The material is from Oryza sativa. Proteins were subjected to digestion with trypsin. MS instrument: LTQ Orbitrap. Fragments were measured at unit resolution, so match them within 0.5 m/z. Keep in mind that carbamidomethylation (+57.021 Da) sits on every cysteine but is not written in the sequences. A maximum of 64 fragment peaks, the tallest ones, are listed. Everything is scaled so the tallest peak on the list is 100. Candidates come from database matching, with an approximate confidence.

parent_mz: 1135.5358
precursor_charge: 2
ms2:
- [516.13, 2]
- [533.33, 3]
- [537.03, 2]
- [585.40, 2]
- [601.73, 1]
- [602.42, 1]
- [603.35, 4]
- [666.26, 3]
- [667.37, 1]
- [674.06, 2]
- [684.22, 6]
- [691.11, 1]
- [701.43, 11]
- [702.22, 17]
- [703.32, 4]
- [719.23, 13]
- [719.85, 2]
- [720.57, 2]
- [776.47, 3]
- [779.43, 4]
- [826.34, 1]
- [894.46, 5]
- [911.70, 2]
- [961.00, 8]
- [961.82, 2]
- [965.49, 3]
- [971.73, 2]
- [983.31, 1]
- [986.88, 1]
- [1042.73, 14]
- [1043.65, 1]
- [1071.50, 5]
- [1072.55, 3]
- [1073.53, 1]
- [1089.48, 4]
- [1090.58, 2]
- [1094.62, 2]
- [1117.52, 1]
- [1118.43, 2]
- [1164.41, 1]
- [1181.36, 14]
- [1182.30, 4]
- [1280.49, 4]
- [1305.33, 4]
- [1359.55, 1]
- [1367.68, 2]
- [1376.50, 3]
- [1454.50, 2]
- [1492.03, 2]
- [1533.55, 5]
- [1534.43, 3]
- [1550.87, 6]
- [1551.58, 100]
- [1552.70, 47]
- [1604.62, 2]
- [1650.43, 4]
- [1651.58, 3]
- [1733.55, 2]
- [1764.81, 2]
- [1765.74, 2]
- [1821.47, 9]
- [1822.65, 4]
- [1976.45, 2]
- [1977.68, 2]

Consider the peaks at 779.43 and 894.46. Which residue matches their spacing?
The interval measures 115.03 and matches aspartate (D), residue mass 115.03.

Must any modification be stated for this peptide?
Modifications to report: none.

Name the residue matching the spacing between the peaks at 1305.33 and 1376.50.
Peak-to-peak difference 71.17; matches alanine (A), residue mass 71.04.

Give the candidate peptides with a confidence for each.
SVYVGNVPSSVSEADLENEFK, probability 99%

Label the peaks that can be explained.
1551.58 y14, 1552.70 y14 iso1, 702.22 b7-NH3, 1181.36 y10, 1042.73 y19++, 719.23 b7, 701.43 b7-H2O, 1821.47 y17, 961.00 y18++, 684.22 y12++, 1071.50 b11-H2O, 894.46 y7, 1533.55 y14-H2O, 603.35 b6-NH3, 1089.48 b11, 1280.49 y11, 1182.30 y10 iso1, 1822.65 y17 iso1, 1305.33 b13, 779.43 y6, 703.32 b7-NH3 iso1, 1072.55 b11-H2O iso1, 1534.43 y14-H2O iso1, 1376.50 b14, 965.49 y8, 776.47 y14++, 666.26 y5, 1764.81 y16, 1367.68 y12, 1090.58 b11 iso1, 1765.74 y16 iso1, 1604.62 b16, 667.37 y5 iso1

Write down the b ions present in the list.
b7, b11, b13, b14 and b16.

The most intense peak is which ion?
The ion observed at m/z 1551.58 is y14. It represents the last 14 residues (PSSVSEADLENEFK), charge 1+.

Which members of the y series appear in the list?
y5, y6, y7, y8, y10, y11, y12, y14, y16, y17, y18 and y19.